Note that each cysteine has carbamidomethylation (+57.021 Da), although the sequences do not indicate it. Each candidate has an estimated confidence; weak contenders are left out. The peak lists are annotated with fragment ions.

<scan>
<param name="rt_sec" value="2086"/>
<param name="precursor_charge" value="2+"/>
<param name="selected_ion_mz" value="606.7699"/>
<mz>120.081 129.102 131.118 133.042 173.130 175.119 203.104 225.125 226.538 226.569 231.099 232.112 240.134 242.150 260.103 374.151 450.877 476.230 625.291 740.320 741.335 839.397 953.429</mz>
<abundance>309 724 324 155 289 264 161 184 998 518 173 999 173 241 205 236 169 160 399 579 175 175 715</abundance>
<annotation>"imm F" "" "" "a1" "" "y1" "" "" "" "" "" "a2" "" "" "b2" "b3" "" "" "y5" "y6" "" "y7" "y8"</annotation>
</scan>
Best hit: CVNVDFESSR (confidence 99%)
Mods: only the fixed ones; Molecular formula: C49H77N15O19S; Calculated mass: 1211.5241 Da; Observed mass: 1211.525 Da; Stretches of unproven order: C1-V2, F6-S9

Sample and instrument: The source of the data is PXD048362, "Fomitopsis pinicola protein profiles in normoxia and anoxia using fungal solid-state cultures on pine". The biological source of the sample is Fomitopsis pinicola. Digest: trypsin. What were the spectra measured on? Orbitrap Exploris 480.